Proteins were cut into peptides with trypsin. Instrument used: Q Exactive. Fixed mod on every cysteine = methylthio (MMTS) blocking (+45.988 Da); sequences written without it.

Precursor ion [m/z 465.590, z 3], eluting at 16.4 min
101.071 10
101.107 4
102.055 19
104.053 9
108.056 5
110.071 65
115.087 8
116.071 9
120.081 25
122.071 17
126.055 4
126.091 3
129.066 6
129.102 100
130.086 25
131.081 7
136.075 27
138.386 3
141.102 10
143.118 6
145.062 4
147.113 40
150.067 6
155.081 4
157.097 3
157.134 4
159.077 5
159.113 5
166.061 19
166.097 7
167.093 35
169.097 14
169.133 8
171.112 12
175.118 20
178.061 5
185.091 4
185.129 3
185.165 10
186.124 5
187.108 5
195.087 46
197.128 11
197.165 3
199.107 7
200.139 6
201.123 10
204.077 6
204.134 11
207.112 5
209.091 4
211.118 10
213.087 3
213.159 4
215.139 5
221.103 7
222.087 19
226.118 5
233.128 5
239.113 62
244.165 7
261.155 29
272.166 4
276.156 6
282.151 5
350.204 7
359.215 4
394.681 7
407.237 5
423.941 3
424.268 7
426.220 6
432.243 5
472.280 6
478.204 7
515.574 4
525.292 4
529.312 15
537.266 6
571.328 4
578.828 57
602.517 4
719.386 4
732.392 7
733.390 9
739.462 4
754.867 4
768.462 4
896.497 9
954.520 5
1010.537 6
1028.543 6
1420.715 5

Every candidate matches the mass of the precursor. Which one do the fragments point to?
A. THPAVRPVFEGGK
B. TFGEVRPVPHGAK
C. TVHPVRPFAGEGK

THPAVRPVFEGGK, listed as A.

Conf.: confident, 99%
Assigned peaks: 147.113 = y1; 204.134 = y2; 261.155 = y3; 131.081 = y3^2; 537.266 = y5; 733.390 = y7; 578.828 = y11^2; 239.113 = b2; 129.102 = y1-H2O; 130.086 = y1-NH3; 186.124 = y2-H2O; 187.108 = y2-NH3; 221.103 = b2-H2O; 211.118 = a2; 424.268 = internal-PAVR; 101.107 = imm K; 102.055 = imm E; 110.071 = imm H; 120.081 = imm F